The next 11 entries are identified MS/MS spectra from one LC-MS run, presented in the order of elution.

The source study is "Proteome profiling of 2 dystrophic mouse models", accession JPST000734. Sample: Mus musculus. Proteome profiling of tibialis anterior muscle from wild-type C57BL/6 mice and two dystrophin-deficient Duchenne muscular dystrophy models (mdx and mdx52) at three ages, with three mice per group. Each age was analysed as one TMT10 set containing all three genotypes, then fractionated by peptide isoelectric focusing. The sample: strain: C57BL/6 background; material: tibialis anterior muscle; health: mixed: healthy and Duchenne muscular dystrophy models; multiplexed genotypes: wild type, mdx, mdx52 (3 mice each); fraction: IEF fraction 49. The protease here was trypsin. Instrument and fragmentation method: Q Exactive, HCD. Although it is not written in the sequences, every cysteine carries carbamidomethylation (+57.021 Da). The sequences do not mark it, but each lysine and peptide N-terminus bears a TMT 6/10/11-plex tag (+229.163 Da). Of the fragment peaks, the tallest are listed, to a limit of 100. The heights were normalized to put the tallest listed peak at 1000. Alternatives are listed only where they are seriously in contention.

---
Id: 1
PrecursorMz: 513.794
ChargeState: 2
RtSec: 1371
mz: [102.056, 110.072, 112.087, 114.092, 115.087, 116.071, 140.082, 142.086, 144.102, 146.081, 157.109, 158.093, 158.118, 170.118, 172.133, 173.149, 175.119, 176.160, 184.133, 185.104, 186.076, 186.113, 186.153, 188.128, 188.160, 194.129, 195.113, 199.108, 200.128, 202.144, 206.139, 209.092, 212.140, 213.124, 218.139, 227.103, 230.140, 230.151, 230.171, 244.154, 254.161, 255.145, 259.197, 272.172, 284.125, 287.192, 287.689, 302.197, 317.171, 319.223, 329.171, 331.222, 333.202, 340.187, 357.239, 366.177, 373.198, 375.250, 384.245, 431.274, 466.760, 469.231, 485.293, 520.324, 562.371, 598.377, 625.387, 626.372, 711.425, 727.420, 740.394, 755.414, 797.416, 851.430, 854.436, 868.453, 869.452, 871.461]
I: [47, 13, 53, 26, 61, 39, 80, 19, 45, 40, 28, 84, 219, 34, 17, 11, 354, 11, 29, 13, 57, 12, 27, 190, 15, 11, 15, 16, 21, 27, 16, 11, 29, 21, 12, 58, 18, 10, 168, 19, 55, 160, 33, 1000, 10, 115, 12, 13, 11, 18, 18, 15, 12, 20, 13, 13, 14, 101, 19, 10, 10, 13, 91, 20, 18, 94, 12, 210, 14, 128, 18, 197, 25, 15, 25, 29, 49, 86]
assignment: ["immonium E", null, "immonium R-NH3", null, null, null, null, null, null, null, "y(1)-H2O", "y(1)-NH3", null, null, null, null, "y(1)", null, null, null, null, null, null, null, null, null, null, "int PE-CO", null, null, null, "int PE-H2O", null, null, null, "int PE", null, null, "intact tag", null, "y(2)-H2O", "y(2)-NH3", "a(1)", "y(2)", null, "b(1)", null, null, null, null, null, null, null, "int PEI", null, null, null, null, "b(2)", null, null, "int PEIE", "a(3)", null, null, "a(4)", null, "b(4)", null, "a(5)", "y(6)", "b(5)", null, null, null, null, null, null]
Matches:
1. GPEIEPR - very likely, 95%

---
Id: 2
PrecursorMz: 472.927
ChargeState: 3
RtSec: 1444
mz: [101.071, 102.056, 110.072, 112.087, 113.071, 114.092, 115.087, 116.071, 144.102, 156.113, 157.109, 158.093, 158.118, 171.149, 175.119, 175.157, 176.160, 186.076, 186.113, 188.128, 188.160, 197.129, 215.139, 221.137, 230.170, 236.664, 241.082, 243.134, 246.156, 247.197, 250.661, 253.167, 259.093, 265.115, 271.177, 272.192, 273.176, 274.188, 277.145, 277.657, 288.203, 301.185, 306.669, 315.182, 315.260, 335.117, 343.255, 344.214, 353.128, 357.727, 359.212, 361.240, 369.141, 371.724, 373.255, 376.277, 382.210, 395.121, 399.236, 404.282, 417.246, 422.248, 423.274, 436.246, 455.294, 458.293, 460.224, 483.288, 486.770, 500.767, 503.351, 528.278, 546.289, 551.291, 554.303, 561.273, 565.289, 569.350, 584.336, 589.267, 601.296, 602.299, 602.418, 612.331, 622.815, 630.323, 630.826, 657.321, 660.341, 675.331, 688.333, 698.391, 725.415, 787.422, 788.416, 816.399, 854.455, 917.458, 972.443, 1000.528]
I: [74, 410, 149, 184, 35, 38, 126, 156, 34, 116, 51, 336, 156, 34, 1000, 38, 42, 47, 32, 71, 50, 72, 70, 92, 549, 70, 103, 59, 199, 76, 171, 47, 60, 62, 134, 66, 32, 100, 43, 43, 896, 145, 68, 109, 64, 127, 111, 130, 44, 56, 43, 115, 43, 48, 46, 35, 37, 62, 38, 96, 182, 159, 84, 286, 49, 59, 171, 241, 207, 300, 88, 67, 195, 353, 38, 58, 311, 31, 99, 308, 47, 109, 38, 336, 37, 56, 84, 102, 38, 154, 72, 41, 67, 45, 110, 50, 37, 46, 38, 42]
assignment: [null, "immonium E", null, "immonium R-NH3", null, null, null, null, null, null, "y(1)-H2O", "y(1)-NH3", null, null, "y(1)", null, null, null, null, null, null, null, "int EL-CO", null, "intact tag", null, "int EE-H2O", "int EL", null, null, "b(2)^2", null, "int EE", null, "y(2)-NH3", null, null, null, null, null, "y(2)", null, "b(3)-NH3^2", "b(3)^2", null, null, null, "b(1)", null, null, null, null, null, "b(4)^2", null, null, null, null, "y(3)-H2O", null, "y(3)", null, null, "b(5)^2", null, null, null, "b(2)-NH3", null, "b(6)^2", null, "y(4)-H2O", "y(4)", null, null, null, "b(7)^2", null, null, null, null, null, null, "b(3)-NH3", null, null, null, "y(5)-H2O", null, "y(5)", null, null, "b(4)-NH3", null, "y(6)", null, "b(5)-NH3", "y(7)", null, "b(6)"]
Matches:
1. NRELEEELR - near certain, 99%

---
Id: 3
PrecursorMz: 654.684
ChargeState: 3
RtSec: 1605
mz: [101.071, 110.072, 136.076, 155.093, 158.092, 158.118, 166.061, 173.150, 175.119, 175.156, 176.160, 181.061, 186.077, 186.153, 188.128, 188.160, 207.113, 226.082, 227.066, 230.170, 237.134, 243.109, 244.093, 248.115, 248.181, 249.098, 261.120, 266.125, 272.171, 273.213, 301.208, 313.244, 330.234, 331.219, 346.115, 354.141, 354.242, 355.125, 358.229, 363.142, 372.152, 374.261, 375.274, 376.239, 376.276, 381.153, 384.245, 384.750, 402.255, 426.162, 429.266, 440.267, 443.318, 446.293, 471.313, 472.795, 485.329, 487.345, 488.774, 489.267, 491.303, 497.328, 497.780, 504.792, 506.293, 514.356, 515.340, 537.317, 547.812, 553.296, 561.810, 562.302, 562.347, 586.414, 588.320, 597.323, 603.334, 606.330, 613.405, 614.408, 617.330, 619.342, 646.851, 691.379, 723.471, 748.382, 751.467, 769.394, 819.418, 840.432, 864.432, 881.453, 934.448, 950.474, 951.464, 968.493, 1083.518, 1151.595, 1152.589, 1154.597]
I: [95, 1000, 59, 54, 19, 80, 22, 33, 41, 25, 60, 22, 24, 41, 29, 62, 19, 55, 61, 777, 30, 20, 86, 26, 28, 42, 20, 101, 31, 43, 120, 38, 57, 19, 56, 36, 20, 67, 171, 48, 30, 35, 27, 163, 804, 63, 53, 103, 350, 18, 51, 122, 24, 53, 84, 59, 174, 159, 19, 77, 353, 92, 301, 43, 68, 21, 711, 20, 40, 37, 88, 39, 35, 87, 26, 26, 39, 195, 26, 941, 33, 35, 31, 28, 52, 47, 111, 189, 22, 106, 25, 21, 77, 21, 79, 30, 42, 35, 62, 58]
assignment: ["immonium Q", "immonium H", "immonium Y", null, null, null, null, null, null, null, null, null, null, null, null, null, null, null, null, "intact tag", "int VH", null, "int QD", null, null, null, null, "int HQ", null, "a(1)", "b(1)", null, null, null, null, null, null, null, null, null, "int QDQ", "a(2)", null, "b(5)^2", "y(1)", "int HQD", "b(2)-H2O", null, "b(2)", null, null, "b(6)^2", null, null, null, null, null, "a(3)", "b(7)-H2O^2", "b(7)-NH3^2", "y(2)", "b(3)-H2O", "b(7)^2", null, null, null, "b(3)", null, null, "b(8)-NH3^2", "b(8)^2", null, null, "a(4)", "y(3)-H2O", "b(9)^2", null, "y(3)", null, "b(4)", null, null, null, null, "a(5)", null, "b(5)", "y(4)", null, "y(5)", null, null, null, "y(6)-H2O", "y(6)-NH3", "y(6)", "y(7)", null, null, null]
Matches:
1. ATIVHQDQAYDDK - near certain, 99%

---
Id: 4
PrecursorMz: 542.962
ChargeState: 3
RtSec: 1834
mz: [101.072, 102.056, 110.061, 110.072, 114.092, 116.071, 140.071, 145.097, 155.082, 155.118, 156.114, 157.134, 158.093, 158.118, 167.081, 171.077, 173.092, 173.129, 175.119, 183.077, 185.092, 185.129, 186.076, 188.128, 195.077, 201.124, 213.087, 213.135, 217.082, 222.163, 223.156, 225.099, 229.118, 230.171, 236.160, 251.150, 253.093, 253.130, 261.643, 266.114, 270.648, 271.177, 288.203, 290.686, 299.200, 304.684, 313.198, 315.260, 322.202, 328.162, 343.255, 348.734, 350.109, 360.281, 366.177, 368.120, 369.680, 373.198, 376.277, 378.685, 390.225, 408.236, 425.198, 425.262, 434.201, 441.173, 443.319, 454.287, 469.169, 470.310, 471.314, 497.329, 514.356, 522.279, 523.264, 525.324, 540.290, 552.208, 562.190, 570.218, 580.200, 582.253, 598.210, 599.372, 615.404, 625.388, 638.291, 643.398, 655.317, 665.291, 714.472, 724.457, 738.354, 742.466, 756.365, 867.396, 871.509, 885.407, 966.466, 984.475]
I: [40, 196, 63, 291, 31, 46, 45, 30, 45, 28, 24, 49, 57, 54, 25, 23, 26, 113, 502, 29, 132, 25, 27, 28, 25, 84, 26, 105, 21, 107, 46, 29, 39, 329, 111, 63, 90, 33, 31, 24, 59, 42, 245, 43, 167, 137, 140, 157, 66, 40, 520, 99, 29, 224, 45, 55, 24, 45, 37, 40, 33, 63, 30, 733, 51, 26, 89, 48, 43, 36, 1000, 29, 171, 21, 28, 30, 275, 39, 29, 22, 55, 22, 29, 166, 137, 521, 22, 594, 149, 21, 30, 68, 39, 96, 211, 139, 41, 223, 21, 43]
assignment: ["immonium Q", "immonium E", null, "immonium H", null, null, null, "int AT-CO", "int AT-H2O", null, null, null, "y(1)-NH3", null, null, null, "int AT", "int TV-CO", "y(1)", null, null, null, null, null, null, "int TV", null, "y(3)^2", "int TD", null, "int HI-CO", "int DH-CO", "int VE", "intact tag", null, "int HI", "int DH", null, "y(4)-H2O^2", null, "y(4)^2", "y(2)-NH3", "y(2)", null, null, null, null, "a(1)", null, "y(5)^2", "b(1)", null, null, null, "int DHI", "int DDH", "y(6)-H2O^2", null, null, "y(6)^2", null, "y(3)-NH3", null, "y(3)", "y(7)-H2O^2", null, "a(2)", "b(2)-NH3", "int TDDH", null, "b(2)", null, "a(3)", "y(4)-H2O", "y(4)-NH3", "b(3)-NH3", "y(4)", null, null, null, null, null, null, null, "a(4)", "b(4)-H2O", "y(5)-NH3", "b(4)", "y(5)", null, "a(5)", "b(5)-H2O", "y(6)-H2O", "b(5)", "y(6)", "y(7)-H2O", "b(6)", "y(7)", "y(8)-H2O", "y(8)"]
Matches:
1. LQATVETDDHIR - near certain, 99%

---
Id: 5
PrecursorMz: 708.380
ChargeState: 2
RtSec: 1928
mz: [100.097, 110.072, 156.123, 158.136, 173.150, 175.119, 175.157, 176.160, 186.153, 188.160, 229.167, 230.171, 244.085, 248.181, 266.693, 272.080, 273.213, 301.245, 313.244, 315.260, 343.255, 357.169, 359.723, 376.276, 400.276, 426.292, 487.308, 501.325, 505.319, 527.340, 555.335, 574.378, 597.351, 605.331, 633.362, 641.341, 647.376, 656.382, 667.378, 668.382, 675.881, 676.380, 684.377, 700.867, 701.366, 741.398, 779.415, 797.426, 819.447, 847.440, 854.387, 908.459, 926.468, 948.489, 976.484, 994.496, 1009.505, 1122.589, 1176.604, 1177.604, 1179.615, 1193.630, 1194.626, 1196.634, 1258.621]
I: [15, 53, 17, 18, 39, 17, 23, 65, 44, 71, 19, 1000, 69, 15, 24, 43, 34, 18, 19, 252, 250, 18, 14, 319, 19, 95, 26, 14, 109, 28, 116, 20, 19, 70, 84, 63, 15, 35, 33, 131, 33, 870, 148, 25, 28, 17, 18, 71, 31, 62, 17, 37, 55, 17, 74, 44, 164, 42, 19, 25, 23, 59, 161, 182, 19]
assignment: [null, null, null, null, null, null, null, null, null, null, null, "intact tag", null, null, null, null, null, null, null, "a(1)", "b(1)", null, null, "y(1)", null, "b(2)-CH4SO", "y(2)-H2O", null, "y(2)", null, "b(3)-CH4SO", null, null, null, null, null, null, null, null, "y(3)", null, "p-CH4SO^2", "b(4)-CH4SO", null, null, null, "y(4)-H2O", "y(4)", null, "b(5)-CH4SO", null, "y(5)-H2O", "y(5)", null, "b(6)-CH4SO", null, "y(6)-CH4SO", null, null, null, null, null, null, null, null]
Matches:
1. LM(ox)EEYEK - near certain, 99%

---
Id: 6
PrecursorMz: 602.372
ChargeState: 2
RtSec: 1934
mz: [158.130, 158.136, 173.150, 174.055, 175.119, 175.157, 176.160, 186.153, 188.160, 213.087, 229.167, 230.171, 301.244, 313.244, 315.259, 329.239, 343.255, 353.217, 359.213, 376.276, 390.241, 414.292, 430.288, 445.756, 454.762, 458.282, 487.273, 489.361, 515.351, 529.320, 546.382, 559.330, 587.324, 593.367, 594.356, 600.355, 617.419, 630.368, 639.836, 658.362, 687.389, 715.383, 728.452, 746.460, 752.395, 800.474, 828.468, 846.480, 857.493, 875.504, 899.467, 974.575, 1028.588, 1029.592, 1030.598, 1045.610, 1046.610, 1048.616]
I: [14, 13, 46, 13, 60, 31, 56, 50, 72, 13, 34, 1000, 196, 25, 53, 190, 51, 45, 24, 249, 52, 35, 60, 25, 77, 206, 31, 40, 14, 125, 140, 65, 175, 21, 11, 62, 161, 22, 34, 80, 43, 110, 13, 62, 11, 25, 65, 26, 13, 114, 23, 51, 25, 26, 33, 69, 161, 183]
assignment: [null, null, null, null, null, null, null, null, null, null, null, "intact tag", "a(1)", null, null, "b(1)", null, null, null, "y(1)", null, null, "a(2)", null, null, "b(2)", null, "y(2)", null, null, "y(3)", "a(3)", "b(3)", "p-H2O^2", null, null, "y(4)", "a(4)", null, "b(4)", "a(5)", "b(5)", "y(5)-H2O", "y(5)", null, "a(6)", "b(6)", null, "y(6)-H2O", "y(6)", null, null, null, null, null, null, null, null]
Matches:
1. VEEAGLK - near certain, 99%

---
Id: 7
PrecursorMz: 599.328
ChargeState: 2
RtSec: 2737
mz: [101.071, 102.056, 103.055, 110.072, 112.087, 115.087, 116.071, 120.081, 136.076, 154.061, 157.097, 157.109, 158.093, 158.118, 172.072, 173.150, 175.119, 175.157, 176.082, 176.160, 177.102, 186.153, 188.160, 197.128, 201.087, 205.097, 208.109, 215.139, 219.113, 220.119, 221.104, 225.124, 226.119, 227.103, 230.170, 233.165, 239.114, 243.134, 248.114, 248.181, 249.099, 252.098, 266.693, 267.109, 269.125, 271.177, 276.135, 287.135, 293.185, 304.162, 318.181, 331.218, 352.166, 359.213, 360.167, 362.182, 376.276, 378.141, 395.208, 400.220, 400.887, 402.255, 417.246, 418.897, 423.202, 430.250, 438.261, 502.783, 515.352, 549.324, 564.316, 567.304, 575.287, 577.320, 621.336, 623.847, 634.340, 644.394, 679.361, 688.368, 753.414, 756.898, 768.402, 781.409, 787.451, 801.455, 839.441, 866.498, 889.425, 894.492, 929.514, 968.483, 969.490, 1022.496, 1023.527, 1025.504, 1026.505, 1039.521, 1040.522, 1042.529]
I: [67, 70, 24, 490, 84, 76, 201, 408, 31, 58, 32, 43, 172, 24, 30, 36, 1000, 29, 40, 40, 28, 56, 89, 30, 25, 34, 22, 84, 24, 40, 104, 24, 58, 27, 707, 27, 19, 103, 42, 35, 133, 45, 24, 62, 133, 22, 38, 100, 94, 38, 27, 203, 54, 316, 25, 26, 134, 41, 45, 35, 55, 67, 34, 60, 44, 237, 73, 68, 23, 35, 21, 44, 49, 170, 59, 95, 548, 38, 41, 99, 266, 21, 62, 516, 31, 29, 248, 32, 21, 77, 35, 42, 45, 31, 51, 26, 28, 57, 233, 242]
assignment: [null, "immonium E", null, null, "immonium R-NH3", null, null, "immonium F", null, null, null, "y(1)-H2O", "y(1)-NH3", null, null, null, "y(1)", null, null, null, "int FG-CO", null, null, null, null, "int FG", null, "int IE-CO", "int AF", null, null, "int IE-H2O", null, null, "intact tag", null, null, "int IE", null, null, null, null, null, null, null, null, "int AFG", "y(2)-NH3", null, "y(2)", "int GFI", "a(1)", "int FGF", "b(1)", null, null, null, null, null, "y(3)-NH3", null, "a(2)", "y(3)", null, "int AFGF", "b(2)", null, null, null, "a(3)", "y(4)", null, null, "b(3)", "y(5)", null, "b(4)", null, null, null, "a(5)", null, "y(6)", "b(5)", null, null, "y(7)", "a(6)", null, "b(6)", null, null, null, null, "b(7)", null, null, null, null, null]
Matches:
1. EAFGFIER - near certain, 99%

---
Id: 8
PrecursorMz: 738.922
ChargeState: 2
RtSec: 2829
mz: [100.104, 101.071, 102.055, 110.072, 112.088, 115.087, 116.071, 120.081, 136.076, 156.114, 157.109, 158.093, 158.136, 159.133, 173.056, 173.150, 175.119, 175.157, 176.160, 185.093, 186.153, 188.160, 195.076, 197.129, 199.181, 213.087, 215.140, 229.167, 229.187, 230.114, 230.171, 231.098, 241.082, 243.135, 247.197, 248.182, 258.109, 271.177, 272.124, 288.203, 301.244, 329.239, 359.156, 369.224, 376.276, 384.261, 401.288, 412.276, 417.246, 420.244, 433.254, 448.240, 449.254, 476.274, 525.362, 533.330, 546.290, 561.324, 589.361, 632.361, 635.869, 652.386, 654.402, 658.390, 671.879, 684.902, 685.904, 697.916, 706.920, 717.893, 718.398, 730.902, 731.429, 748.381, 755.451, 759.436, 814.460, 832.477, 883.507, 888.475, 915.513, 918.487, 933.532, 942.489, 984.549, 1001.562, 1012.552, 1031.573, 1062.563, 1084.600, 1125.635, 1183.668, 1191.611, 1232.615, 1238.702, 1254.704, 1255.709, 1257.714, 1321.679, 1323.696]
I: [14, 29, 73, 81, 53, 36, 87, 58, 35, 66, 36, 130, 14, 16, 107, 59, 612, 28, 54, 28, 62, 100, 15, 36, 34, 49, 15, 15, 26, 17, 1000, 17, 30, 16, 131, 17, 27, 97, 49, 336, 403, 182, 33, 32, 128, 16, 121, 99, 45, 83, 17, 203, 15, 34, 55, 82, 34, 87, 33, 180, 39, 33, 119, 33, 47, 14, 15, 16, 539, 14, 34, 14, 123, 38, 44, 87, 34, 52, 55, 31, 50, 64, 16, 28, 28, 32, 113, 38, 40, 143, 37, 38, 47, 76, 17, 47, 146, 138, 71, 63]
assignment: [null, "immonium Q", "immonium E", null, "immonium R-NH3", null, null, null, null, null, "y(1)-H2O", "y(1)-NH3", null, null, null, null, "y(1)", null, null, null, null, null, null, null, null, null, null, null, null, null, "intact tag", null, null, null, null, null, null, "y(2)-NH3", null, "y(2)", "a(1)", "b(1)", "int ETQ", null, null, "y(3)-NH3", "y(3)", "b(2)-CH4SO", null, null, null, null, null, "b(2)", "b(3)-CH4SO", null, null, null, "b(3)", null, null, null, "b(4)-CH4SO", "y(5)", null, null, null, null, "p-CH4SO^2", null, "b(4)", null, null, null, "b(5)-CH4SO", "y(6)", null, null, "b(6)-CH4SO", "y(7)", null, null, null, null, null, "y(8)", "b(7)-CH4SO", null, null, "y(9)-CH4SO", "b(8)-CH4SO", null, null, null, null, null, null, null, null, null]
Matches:
1. VM(ox)LETQELLR - near certain, 99%

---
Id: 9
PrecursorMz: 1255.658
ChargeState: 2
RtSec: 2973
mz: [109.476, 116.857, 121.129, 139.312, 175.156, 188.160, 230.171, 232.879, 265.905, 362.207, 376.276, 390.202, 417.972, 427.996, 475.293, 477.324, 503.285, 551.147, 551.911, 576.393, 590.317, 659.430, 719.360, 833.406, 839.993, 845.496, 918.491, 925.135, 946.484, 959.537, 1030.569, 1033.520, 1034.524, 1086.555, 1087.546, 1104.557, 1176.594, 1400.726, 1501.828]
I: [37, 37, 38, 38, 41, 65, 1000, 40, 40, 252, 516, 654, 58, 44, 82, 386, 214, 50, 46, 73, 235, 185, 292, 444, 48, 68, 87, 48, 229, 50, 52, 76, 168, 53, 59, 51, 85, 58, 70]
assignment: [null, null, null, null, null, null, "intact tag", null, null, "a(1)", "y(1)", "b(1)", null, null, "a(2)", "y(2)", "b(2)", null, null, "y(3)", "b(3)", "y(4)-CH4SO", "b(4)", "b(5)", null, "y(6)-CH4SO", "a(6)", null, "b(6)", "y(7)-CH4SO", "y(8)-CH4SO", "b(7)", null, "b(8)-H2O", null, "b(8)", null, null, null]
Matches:
1. CLSENISAAIQANGEM(ox)VTK - near certain, 99%

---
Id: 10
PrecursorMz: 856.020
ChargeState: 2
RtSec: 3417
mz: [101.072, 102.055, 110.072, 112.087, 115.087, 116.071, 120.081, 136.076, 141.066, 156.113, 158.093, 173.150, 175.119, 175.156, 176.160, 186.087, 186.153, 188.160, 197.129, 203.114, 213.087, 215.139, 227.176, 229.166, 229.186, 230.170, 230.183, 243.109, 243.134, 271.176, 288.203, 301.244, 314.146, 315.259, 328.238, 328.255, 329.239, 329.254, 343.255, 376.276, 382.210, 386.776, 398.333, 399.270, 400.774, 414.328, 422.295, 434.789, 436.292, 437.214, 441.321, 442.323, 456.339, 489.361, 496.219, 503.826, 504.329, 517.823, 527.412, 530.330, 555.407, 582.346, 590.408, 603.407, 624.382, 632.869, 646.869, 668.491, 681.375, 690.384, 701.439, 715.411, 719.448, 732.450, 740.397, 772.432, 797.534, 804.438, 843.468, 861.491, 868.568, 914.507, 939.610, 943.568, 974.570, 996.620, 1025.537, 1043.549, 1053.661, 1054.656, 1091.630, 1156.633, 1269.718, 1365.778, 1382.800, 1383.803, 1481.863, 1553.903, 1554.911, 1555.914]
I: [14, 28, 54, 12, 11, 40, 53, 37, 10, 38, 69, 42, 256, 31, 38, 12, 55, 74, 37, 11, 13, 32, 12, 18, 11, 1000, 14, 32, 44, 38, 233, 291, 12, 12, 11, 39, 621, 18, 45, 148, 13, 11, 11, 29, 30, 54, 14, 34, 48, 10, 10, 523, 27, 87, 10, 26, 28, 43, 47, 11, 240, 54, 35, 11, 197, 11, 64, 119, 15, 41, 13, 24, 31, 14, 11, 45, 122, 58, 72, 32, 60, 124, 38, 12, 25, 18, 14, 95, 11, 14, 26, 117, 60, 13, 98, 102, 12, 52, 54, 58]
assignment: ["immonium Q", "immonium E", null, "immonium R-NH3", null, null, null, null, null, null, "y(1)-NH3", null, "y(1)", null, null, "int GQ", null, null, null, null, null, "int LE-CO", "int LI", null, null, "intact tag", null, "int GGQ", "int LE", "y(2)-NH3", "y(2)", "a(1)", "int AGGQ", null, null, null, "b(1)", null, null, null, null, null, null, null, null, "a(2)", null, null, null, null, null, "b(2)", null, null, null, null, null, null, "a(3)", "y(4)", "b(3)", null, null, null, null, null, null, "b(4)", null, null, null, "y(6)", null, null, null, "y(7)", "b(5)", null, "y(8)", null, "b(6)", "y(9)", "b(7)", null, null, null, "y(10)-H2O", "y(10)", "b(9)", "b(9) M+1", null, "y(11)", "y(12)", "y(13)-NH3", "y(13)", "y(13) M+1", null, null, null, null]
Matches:
1. VLILEAAGGQIELR - near certain, 99%

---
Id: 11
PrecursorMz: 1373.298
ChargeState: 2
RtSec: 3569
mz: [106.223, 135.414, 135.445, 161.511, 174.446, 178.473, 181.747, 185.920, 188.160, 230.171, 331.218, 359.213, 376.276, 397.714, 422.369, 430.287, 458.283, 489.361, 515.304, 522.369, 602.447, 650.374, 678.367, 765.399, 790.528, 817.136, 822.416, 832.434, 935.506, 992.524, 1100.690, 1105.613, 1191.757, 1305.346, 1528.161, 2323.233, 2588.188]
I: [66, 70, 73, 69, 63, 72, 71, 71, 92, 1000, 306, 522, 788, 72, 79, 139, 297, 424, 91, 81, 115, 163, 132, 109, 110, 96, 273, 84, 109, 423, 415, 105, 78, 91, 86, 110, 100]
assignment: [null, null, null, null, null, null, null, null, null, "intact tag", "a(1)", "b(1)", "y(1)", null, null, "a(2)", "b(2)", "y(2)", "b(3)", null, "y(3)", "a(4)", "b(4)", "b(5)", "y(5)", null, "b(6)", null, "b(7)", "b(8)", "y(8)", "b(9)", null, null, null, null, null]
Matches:
1. EVGYSGIGLLLNEAPVNTSLIK - near certain, 99%